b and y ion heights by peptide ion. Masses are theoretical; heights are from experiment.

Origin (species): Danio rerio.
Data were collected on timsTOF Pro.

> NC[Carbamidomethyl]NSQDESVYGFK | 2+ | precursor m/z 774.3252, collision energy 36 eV
275.081; 70 b2 | 294.181; 25 y2 | 351.203; 100 y3 | 389.124; 33 b3 | 476.156; 41 b4 | 514.266; 22 y4 | 604.214; 27 b5 | 613.334; 28 y5 | 700.366; 21 y6 | 719.241; 24 b6 |
829.409; 9 y7 | 848.284; 18 b7 | 944.436; 22 y8 | 1072.495; 29 y9 | 1159.527; 18 y10 | 1254.469; 18 b11 | 1273.570; 18 y11

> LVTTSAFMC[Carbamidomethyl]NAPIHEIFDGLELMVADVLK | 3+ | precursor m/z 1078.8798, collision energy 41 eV
213.160; 100 b2 | 260.197; 73 y2 | 314.207; 66 b3 | 359.265; 41 y3 | 415.255; 53 b4 | 474.292; 69 y4 | 502.287; 30 b5 | 545.329; 34 y5 | 573.324; 62 b6 | 644.398; 16 y6 |
651.852; 32 y12^2 | 720.393; 28 b7 | 775.438; 80 y7 | 851.433; 12 b8 | 888.522; 49 y8 | 893.437; 54 b16^2 | 914.979; 49 y16^2 | 966.971; 61 b17^2 | 971.521; 31 y17^2 | 1017.565; 34 y9 |
1020.048; 30 y18^2 | 1024.484; 18 b18^2 | 1052.995; 34 b19^2 | 1055.566; 54 y19^2 | 1109.537; 49 b20^2 | 1112.588; 24 y20^2 | 1130.649; 92 y10 | 1174.058; 57 b21^2 | 1187.670; 70 y11 | 1192.603; 16 y21^2 |
1196.544; 28 b11 | 1258.123; 47 y22^2 | 1302.697; 16 y12 | 1367.176; 50 y24^2 | 1410.692; 38 y25^2 | 1562.850; 12 y14

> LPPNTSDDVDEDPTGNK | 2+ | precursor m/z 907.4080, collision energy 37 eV
419.225; 43 y4 | 422.240; 43 b4 | 516.278; 95 y5 | 523.287; 39 b5 | 631.305; 54 y6 | 725.346; 100 b7

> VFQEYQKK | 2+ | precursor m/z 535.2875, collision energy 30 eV
247.144; 18 b2 | 275.208; 19 y2 | 375.203; 29 b3 | 403.266; 73 y3 | 566.330; 100 y4 | 667.309; 7 b5 | 695.372; 54 y5 | 823.431; 64 y6 | 970.499; 29 y7

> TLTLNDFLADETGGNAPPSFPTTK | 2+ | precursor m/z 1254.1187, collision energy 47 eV
316.187; 13 b3 | 349.208; 3 y3 | 429.271; 4 b4 | 446.261; 100 y4 | 543.314; 20 b5 | 593.329; 13 y5 | 658.341; 28 b6 | 680.361; 7 y6 | 777.414; 20 y7 | 805.409; 13 b7 |
874.467; 75 y8 | 918.493; 12 b8 | 945.504; 11 y9 | 989.530; 11 b9 | 1059.547; 14 y10 | 1104.557; 3 b10 | 1116.568; 13 y11 | 1173.590; 16 y12 | 1233.600; 6 b11 | 1274.638; 6 y13 |
1334.647; 8 b12 | 1391.669; 7 b13 | 1518.707; 6 y15 | 1633.770; 17 b16

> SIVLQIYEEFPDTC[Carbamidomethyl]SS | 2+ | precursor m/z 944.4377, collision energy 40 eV
300.192; 32 b3 | 353.113; 35 y3 | 413.276; 14 b4 | 454.160; 26 y4 | 541.334; 53 b5 | 569.187; 10 y5 | 654.419; 41 b6 | 666.240; 100 y6 | 813.308; 37 y7 | 817.482; 7 b7 |
942.351; 19 y8 | 946.524; 12 b8 | 1071.394; 17 y9 | 1075.567; 21 b9 | 1222.635; 7 b10 | 1234.457; 17 y10 | 1347.541; 11 y11

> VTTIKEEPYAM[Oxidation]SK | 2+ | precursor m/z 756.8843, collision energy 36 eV
302.171; 17 b3 | 381.180; 79 y3 | 415.255; 100 b4 | 543.350; 79 b5 | 672.393; 37 b6 | 712.333; 19 y6 | 801.435; 77 b7 | 841.376; 67 y7 | 970.419; 40 y8 | 1098.514; 38 y9 |
1132.589; 21 b10 | 1279.624; 87 b11

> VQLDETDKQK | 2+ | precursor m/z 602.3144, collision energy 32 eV
228.134; 42 b2 | 341.218; 63 b3 | 403.266; 72 y3 | 456.245; 66 b4 | 518.293; 66 y4 | 585.288; 69 b5 | 619.341; 100 y5 | 686.336; 17 b6 | 748.384; 38 y6 | 801.362; 43 b7 |
863.411; 48 y7 | 976.495; 97 y8